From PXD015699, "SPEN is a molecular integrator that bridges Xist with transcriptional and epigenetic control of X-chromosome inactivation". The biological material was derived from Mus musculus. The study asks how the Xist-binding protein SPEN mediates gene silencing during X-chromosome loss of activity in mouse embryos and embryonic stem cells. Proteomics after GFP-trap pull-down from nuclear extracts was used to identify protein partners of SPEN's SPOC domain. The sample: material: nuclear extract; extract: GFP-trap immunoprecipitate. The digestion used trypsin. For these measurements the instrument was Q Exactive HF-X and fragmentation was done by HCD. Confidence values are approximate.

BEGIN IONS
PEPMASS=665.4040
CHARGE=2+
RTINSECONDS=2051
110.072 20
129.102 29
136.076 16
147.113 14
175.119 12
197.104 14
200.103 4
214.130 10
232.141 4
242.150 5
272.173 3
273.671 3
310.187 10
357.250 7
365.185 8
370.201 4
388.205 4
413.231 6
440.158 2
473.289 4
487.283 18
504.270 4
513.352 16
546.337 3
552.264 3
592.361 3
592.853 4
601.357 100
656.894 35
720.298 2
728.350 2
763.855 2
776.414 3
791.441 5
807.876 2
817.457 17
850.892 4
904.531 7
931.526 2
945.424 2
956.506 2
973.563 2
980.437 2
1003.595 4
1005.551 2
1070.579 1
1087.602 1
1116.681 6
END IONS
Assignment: GRLVLYDRPLK
Reliability: 99%
Competing matches: nothing close
Theoretical neutral mass: 1328.7929 Da
Matched intensity: 49%
Cleavages seen: 7 of 10
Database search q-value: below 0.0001
Observed mass: 1328.793 Da
Order not fixed by the main ion series: G1-R2, Y6-D7, P9-L10
Matched peaks: precursor-NH3 2+ (656.89), y1-H2O (129.10), b8 2+ (487.28), b7 (817.46), Y immonium (136.08), y4 (513.35), y1 (147.11), b2-NH3 (197.10), b3-NH3 (310.19), b2 (214.13), y7 (904.53), y3 (357.25), y9 (1116.68), y6 (791.44), y8 (1003.60), b8 (973.56)